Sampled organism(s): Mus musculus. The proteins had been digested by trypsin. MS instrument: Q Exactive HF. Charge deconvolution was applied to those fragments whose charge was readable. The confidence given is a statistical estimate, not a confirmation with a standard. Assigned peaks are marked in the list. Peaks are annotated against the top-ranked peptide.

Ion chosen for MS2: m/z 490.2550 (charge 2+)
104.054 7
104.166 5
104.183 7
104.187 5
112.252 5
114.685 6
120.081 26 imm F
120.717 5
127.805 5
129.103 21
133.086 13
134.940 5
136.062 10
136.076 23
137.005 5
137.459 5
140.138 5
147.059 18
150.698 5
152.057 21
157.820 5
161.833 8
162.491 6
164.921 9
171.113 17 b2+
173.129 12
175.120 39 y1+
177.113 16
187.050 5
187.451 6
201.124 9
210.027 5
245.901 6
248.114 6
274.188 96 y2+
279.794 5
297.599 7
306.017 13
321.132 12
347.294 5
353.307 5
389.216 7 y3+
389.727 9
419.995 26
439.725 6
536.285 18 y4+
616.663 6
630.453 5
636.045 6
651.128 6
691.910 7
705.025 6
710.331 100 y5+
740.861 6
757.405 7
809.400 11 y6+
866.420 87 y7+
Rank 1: LGVC[+71.0371]FDVR
Est. probability: 90%
Elemental formula: C43H70N12O12S; Calculated monoisotopic mass: 978.4957 Da; Mass error: -0.2 ppm; Backbone bonds with an ion: 7 of 7; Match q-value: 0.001; Source protein: Nucleolar RNA helicase 2 (Ddx21, Q9JIK5); Residues: 751-758